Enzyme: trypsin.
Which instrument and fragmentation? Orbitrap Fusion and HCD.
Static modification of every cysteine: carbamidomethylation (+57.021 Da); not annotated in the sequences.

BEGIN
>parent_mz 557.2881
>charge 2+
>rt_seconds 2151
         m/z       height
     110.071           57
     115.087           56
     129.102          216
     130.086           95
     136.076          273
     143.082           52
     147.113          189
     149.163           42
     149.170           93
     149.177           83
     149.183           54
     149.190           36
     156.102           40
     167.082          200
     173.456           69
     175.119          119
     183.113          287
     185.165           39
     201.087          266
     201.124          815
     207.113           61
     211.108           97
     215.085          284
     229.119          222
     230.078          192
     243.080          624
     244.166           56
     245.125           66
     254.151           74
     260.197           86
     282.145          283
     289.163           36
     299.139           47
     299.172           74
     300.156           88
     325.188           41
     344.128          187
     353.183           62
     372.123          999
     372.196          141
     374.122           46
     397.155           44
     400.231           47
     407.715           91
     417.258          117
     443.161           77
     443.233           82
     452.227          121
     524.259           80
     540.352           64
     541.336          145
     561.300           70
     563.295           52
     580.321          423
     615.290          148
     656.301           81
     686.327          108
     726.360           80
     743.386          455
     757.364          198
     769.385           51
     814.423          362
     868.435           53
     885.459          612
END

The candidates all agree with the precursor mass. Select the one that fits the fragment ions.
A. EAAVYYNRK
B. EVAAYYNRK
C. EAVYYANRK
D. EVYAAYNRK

B. For the b and y ions, the match counts are 6 for A, 11 for B, 6 for C and 6 for D.

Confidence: 0.99
Identified fragments: y1 147.113; y3 417.258; y4 580.321; y5 743.386; y5++ 372.196; y6 814.423; y6++ 407.715; y7 885.459; y7++ 443.233; b2 229.119; b3 300.156; y1-H2O 129.102; y1-NH3 130.086; y3-NH3 400.231; y4-NH3 563.295; y5-NH3 726.360; y7-NH3 868.435; b2-H2O 211.108; b3-H2O 282.145; b4-H2O 353.183; a2 201.124; int AA-CO 115.087; int AA 143.082; imm. Y 136.076